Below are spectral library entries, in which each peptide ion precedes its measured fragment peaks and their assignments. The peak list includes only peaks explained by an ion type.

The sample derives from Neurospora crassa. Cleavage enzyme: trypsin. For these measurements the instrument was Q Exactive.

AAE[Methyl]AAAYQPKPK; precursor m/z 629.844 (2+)
101.071 8 immonium Q
115.087 20 a2
129.103 84 y1-H2O
130.087 7 y1-NH3
136.076 9 immonium Y
143.081 23 b2
147.113 22 y1
187.107 23 internal AE[Methyl]-CO
197.092 6 internal AE[Methyl]-H2O
214.117 8 internal AAA
215.103 19 internal AE[Methyl]
226.121 6 internal QP
226.155 100 y2-H2O
244.166 76 y2
258.146 4 a3
268.129 8 b3-H2O
286.140 58 b3
292.128 6 internal YQ
339.164 6 b4-H2O
357.176 17 b4
428.214 7 b5
469.314 50 y4
580.346 17 y5-NH3
760.428 18 y6
831.469 25 y7
902.517 34 y8
973.556 34 y9
Confidence: 0.90

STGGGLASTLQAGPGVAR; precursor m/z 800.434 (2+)
101.072 18 immonium Q
112.088 8 immonium R-NH3
157.109 8 y1-H2O
158.093 14 y1-NH3
161.093 9 a2
171.078 11 b2-H2O
175.119 95 y1
189.088 9 b2
228.099 10 b3-H2O
229.131 25 y2-NH3
242.151 27 internal GLA
246.157 36 y2
254.151 10 internal PGV
272.161 47 internal LAS
285.157 13 internal GGGL
342.141 19 b5-H2O
455.228 14 b6-H2O
499.304 27 y5
526.266 11 b7-H2O
556.320 67 y6
627.356 55 y7
738.394 13 y8-NH3
755.415 54 y8
868.502 52 y9
969.549 48 y10
1056.581 100 y11
1127.619 91 y12
Confidence: 0.99

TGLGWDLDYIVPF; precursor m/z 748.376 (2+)
120.081 10 immonium F
136.076 11 immonium Y
143.118 4 internal GL-CO
159.077 2 b2
159.092 6 immonium W
166.087 3 y1
169.134 2 internal VP-CO
171.113 2 internal GL
185.165 2 internal IV-CO
197.129 2 internal VP
201.124 5 internal DL-CO
213.160 2 internal IV
216.114 1 internal GW-CO
228.135 2 internal GLG
229.119 3 internal DL
244.109 3 internal GW
245.131 1 y2-H2O
251.104 1 internal DY-CO
254.150 2 b3-H2O
263.139 100 y2
272.162 2 b3
279.098 1 internal DY
302.114 2 internal WD
329.183 1 b4
344.146 3 internal DLD
359.136 4 internal GWD
362.208 2 y3
392.182 3 internal LDY
472.218 3 internal LGWD
487.266 2 a5
497.253 1 b5-H2O
507.211 2 internal DLDY
515.261 2 b5
530.228 1 internal WDLD
612.277 4 b6-H2O
630.291 3 b6
725.361 1 b7-H2O
743.373 1 b7
840.388 2 b8-H2O
858.400 3 b8
1003.461 2 b9-H2O
1021.473 2 b9
Confidence: 0.99